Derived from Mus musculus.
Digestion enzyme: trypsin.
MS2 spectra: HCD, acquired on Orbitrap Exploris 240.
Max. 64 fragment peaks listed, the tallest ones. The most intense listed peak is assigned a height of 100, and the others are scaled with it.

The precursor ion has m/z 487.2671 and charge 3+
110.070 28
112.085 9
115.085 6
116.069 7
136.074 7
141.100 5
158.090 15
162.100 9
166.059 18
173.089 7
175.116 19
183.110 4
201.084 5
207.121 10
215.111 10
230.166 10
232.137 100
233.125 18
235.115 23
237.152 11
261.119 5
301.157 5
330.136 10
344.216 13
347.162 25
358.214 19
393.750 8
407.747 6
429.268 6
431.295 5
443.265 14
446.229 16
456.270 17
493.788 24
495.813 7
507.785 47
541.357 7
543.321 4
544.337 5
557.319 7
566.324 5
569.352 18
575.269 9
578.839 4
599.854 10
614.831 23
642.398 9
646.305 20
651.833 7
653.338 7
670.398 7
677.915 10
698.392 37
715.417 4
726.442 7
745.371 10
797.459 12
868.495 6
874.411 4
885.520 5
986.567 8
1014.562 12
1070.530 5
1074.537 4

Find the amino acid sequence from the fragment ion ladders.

Precursor (3+) at m/z 487.2671: neutral mass 1458.779 Da.

y ladder, read from the C-terminal end, beginning with water plus a proton (19.018):
y1 175.116: +156.098 = R
y2 232.137: +57.021 = G
y3 347.162: +115.025 = possibly D
y4 446.229: +99.067 = V
y5 575.269: +129.040 = E
y6 646.305: +71.036 = A
y7 745.371: +99.066 = V
y8 874.411: +129.040 = E
Gap from the last y ion to MH+: 585.38 = an open gap

b ladder (N-terminus first), start = proton (1.007):
b? 715.417: +714.410 = an open gap
b? 885.520: +170.103 = a gap (could be A + V, or G + L/I, in either order)
b? 1014.562: +129.042 = E

Putting the steps together: (585.38 Da)EVAEV(115.025 Da)GR. This is not a full sequence.

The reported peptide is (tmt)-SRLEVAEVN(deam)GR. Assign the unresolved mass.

(tmt)-SRL weighs 585.380, for the gap of 585.38.
N(deam) weighs 115.027, for the gap of 115.025.
The peptide's calculated mass is 1458.799 Da.

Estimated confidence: 99%
Fragment matches:
ion	m/z
y(1)	175.12
y(2)	232.14
y(3)	347.16
y(4)	446.23
y(5)	575.27
y(6)	646.31
y(7)	745.37
y(8)	874.41
b(2) 2+	237.15
b(4)	715.42
b(4) 2+	358.21
b(5) 2+	407.75
b(6)	885.52
b(6) 2+	443.27
b(7)	1014.56
b(7) 2+	507.79
b(8) 2+	557.32
b(9) 2+	614.83
y(1)-NH3	158.09
y(2)-NH3	215.11
y(3)-NH3	330.14
b(2)-NH3	456.27
b(3)-NH3	569.35
b(4)-NH3	698.39
b(5)-NH3	797.46
b(6)-NH3	868.50
a(7)	986.57
internal AE-CO	173.09
internal AE	201.08
imm R-NH3	112.09
tag ion	230.17